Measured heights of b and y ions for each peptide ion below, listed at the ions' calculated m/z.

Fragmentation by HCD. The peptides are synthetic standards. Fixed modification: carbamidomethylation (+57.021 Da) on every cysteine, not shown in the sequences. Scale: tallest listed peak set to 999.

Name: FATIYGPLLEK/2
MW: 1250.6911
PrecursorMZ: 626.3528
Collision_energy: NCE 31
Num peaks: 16
147.113 46 y_1+
219.113 377 b_2+
276.155 61 y_2+
300.192 5 y_5++
320.160 302 b_3+
389.239 99 y_3+
410.234 23 y_7++
433.245 14 b_4+
466.776 9 y_8++
502.324 10 y_4+
599.376 169 y_5+
656.398 513 y_6+
819.461 999 y_7+
932.545 180 y_8+
1033.593 251 y_9+
1104.630 58 y_10+

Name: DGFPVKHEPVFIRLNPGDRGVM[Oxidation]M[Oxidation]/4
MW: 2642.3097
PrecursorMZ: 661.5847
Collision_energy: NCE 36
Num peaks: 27
166.053 734 y_1+
173.056 411 b_2+
313.089 160 y_2+
320.124 403 b_3+
391.203 232 b_7++
417.177 105 b_4+
447.694 111 y_8++
455.725 363 b_8++
504.251 188 b_9++
516.245 69 b_5+
578.632 182 y_15+++
625.280 91 y_5+
639.308 90 y_11++
667.333 273 y_17+++
695.850 184 y_12++
710.031 157 y_18+++
743.054 91 y_19+++
761.912 156 b_13++
769.384 808 y_13++
775.405 674 y_20+++
781.399 168 b_7+
818.919 235 y_14++
867.445 999 y_15++
910.442 269 b_8+
931.966 209 y_16++
1000.496 327 y_17++
1064.543 86 y_18++

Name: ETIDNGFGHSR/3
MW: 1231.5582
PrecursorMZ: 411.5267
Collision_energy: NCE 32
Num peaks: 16
175.119 668 y_1+
200.109 98 y_3++
228.619 140 y_4++
231.098 35 b_2+
262.151 257 y_2+
302.154 96 y_5++
330.664 252 y_6++
387.686 168 y_7++
399.210 215 y_3+
445.199 290 y_8++
456.231 999 y_4+
501.741 51 y_9++
603.300 242 y_5+
660.321 412 y_6+
774.364 163 y_7+
889.391 214 y_8+

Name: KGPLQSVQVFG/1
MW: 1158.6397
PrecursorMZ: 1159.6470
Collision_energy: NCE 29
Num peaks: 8
524.319 177 b_5+
611.351 210 b_6+
710.420 538 b_7+
838.478 558 b_8+
937.547 999 b_9+
974.531 52 y_9+
1031.552 132 y_10+
1084.615 491 b_10+

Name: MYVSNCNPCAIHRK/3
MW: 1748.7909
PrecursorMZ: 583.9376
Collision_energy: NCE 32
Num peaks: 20
147.113 61 y_1+
295.111 648 b_2+
303.214 166 y_2+
394.180 72 b_3+
440.273 322 y_3+
441.242 197 y_7++
498.264 88 y_8++
553.357 140 y_4+
578.279 203 y_9++
624.394 163 y_5+
635.301 257 y_10++
678.817 999 y_11++
728.351 794 y_12++
784.425 93 y_6+
809.883 262 y_13++
881.477 860 y_7+
995.520 244 y_8+
1155.551 98 y_9+
1269.594 39 y_10+
1356.626 50 y_11+

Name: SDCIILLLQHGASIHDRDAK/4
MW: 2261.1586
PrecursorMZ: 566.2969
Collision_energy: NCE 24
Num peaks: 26
147.113 57 y_1+
203.066 238 b_2+
218.150 172 y_2+
363.097 352 b_3+
371.186 19 y_6++
402.871 26 y_11+++
476.181 120 b_4+
483.252 116 y_13+++
520.946 211 y_14+++
535.273 103 y_10++
558.641 478 y_15+++
589.265 47 b_5+
596.336 999 y_16+++
603.802 102 y_11++
604.305 83 y_5+
634.030 389 y_17+++
667.832 88 y_12++
682.346 48 b_18+++
687.374 416 y_18+++
702.349 46 b_6+
724.374 155 y_13++
725.716 36 y_19+++
780.916 217 y_14++
815.433 33 b_7+
837.458 147 y_15++
894.000 132 y_16++

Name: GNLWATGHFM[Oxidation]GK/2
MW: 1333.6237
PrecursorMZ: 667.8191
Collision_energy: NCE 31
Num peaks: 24
147.113 56 y_1+
172.072 973 b_2+
204.134 132 y_2+
285.156 632 b_3+
346.663 10 y_6++
351.170 138 y_3+
397.187 72 y_7++
432.705 72 y_8++
471.235 185 b_4+
498.238 223 y_4+
525.745 287 y_9++
542.272 98 b_5+
582.287 124 y_10++
635.297 156 y_5+
639.308 14 y_11++
643.320 36 b_6+
692.318 318 y_6+
793.366 562 y_7+
837.400 46 b_8+
864.403 999 y_8+
984.469 45 b_9+
1050.483 548 y_9+
1131.504 29 b_10+
1163.567 51 y_10+